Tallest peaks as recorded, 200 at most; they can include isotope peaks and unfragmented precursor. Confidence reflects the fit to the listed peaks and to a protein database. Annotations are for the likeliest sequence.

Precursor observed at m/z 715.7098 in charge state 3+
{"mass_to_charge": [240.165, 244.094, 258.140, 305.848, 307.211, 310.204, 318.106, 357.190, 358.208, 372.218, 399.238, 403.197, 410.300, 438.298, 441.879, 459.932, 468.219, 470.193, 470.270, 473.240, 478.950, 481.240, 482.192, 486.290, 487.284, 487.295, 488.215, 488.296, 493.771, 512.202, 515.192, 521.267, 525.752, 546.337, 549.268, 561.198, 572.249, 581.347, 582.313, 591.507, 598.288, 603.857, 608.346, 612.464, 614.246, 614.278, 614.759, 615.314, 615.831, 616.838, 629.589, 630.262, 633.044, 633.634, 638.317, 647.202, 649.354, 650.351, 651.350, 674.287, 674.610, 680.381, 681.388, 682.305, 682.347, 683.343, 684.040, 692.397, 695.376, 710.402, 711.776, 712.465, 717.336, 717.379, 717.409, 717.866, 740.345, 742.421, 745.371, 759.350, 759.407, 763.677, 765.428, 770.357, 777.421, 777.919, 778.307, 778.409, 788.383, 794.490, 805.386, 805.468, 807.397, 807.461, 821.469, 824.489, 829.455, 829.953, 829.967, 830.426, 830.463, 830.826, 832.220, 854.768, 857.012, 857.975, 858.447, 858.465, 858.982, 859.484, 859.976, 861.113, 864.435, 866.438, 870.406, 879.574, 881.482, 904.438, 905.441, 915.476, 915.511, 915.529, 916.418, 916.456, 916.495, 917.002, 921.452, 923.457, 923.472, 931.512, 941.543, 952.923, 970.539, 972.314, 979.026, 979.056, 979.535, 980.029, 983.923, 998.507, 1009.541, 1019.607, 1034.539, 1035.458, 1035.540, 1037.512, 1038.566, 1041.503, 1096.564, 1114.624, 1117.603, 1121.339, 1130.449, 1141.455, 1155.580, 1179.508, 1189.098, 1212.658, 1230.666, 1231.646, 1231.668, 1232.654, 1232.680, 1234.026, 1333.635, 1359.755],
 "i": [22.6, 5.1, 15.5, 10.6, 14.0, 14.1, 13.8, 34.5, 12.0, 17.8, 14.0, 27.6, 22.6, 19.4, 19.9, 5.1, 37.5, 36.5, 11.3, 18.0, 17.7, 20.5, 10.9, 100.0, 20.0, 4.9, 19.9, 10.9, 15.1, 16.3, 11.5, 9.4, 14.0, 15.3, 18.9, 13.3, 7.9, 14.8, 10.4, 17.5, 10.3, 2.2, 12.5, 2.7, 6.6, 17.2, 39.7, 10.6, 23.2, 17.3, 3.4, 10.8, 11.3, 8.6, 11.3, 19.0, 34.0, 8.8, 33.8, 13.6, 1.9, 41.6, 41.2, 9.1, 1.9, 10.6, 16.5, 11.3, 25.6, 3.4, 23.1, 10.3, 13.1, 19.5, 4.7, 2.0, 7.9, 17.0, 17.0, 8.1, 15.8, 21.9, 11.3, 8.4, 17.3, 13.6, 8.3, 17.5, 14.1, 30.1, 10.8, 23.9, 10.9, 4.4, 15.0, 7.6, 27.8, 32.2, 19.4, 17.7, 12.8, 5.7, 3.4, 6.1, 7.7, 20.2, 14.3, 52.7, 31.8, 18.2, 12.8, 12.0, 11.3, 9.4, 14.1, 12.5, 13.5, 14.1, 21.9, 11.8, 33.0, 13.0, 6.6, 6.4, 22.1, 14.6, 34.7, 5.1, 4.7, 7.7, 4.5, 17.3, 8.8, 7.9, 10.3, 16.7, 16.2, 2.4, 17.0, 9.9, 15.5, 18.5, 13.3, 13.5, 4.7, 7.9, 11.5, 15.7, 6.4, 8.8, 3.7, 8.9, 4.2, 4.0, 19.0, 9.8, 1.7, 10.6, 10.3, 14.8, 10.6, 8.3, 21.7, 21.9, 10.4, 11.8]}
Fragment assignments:
486.290 → y4
649.354 → y5 +Y
777.421 → y6 +Q
864.435 → y7 +S
921.452 → y8 +G
1034.539 → y9 +I
1230.666 → y11 +PV
615.831 → y11++
829.455 → y14++ +WLK
857.975 → y15++ +G
979.056 → y17++ +EI
318.106 → b3 +GME
488.215 → b5 +IG
674.287 → b6 +W
915.476 → b8 +LK
830.426 → b15++
258.140 → y2-H2O
372.218 → y3-NH3
759.407 → y6-H2O
904.438 → y8-NH3
1212.658 → y11-H2O
970.539 → y17-NH3++
357.190 → int(IGW)
470.270 → int(IGWL)
487.295 → y4 M+1
829.953 → y14++ M+1
1035.540 → y9 M+1
1231.668 → y11 M+1
Best candidate: GMEIGWLKPVIGSQYPLEK (99%)
Modifications: none
Chemical formula: C100H157N23O27S
Theoretical neutral mass: 2144.1340 Da
Explained intensity: 23%
Termini: one end was not made by the enzyme

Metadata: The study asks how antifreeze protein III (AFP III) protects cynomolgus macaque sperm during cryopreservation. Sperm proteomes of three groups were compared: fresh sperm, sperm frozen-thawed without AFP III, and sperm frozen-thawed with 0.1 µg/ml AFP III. Conditions of this sample: organism: Macaca fascicularis; material: sperm. Protease for the digest: trypsin. Instrument | timsTOF Pro.